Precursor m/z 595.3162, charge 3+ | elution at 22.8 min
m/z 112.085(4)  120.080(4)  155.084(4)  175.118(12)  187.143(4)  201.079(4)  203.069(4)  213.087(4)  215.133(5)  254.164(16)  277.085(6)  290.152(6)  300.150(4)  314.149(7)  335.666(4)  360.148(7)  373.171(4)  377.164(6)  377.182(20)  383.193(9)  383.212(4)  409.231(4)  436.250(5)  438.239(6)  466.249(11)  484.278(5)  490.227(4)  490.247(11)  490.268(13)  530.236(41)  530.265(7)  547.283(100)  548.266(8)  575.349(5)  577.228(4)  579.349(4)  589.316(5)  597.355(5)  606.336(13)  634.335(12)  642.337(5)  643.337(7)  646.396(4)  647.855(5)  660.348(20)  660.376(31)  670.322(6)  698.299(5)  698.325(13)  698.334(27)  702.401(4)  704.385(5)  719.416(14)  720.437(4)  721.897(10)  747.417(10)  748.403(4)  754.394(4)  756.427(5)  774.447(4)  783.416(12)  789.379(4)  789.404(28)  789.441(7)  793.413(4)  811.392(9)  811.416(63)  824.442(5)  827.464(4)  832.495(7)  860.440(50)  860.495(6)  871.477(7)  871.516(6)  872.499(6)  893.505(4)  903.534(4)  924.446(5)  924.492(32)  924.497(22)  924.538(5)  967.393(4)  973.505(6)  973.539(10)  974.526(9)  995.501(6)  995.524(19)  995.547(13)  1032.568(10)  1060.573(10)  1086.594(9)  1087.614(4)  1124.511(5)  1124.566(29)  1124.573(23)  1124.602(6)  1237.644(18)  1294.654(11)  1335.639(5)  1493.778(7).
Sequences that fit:
1) RPEM[Oxidation]PALLAELGLSDR: 0.99
Formula: C76H130N22O25S; Calculated monoisotopic mass: 1782.9298 Da; Precursor mass error: -1.7 ppm; Precursor neutral mass: 1782.927 Da
Labelled peaks: 175.118 -> y1, 290.152 -> y2, 377.182 -> y3, 490.268 -> y4, 547.283 -> y5, 660.376 -> y6, 789.404 -> y7, 860.440 -> y8, 973.539 -> y9, 1086.594 -> y10, 579.349 -> y11^2, 254.164 -> b2, 383.212 -> b3, 530.236 -> b4, 314.149 -> b5^2, 698.325 -> b6, 811.416 -> b7, 924.497 -> b8, 995.524 -> b9, 1124.573 -> b10, 1237.644 -> b11, 1294.654 -> b12, 647.855 -> b12^2, 704.385 -> b13^2, 360.148 -> y3-NH3, 530.265 -> y5-NH3, 642.337 -> y6-H2O, 643.337 -> y6-NH3, 634.335 -> b6-CH4SO, 747.417 -> b7-CH4SO, 793.413 -> b7-H2O, 860.495 -> b8-CH4SO, 1060.573 -> b10-CH4SO, 783.416 -> a7, 589.316 -> p-H2O^3, 203.069 -> int. SD, 277.085 -> int. EM[Oxidation], 300.150 -> int. ELG, 373.171 -> int. GLSD, 112.085 -> imm R-NH3, 1087.614 -> y10 M+1

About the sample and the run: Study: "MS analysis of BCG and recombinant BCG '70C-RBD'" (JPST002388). The sample: organism: Mycobacterium bovis BCG; medium: Sauton medium; extract: SDS-PAGE gel band, in-gel trypsin digest. Proteins were cut into peptides with trypsin. The instrument was TripleTOF 5600.